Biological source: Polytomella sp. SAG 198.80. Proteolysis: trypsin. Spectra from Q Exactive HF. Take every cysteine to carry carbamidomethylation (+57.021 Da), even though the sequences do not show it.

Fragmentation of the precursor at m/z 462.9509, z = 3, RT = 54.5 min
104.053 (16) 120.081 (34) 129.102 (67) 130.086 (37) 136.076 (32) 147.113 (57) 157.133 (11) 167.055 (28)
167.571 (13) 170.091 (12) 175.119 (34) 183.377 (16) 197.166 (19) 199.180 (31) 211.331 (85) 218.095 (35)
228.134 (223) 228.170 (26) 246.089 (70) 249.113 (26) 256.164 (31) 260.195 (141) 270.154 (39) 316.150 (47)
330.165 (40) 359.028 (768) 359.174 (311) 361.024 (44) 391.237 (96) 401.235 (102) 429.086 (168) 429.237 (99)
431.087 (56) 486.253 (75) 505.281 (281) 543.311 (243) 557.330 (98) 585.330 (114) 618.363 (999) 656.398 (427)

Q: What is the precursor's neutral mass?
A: 1385.831 Da, where the mass equals 3 times (m/z − 1.00728).

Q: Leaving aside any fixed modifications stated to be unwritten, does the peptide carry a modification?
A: No.

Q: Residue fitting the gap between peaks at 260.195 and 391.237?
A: The gap amounts to 131.042; the matching residue is methionine (M) at residue mass 131.040.

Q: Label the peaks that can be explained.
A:
618.36  y5
656.40  b6
359.17  internal-LNM
505.28  y4
543.31  b5
228.13  internal-LN
260.20  y2
429.24  internal-VTDL
391.24  y3
246.09  internal-NM
129.10  y1-H2O
147.11  y1
316.15  internal-VTD
330.17  internal-TDL
130.09  y1-NH3
218.10  internal-NM-CO
228.17  b2
104.05  immonium M

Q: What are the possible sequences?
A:
1) VKVTDLILNMIK (prob. 99%)

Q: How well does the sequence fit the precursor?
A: The deviation from the calculated m/z of 462.9511 is -0.5 ppm.

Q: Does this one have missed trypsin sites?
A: After K2; 1 in total.

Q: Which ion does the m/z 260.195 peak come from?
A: You are looking at y2 at m/z 260.195, which corresponds to the last 2 residues (IK), charge 1+.